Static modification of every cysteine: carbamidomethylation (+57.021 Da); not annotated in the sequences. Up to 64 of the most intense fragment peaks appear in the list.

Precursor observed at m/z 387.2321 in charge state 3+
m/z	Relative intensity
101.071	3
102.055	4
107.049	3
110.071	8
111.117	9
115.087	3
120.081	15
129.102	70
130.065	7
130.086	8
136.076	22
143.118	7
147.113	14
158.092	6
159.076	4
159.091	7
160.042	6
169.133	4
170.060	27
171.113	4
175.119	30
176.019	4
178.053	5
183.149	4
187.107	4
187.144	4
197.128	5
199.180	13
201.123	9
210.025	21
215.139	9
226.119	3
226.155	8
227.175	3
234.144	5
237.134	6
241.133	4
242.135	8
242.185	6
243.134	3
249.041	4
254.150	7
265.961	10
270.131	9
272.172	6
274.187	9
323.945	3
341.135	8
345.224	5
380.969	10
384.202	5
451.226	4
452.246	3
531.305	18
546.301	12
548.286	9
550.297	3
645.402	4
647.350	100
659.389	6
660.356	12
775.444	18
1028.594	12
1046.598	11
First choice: IGTLKPVFER
Assignment confidence: high
Chemical formula: C54H90N14O14 | Monoisotopic mass: 1158.6761 Da | Precursor mass error: -1.4 ppm | Matched intensity: 33% | Bond coverage: 7 of 9 | Order not shown by the fragments: T3-L4, F8-E9
Labelled peaks: 175.119: y1; 451.226: y3; 226.119: y3++; 550.297: y4; 647.350: y5; 775.444: y6; 1046.598: y9; 171.113: b2; 158.092: y1-NH3; 1028.594: y9-H2O; 254.150: b3-H2O; 143.118: a2; 102.055: imm(E); 120.081: imm(F)

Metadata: The digestion used trypsin. Peaks come from MaxQuant's processed lists, in which most multiply charged fragments are given as 1+.